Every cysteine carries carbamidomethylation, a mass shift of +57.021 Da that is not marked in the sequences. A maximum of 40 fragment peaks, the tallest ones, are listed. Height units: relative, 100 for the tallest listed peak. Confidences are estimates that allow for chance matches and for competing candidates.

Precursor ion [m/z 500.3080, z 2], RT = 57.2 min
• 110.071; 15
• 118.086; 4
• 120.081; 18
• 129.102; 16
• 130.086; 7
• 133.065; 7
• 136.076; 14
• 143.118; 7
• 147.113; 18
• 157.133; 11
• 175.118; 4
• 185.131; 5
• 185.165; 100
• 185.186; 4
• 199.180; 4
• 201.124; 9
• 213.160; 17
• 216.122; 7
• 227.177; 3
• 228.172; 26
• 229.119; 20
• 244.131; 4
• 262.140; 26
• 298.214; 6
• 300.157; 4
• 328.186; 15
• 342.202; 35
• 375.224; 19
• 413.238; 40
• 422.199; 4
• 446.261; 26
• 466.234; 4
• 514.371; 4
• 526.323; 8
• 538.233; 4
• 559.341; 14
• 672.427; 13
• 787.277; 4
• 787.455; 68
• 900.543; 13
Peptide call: VIDLLAIDK
Assignment confidence: confident, 99%
Competing matches: -
Elemental formula: C46H82N10O14; Calculated mass: 998.6012 Da; Precursor mass error: +0.2 ppm; Explained intensity: 76%; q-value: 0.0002; Taxon: Homo sapiens; Precursor neutral mass: 998.601 Da
Assignments: y1 = 147.113, y2 = 262.140, y3 = 375.224, y4 = 446.261, y5 = 559.341, y6 = 672.427, y7 = 787.455, y8 = 900.543, b2 = 213.160, b3 = 328.186, y1-H2O = 129.102, y1-NH3 = 130.086, y2-H2O = 244.131, a2 = 185.165, int(LL-CO) = 199.180, int(ID-CO) = 201.124, int(LL) = 227.177, int(ID) = 229.119, int(LLA) = 298.214, int(AID) = 300.157, int(IDL) = 342.202, int(DLLA) = 413.238

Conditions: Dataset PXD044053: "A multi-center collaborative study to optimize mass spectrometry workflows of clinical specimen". Source species: Homo sapiens. Enzyme: trypsin. Note that fragmentation was by HCD.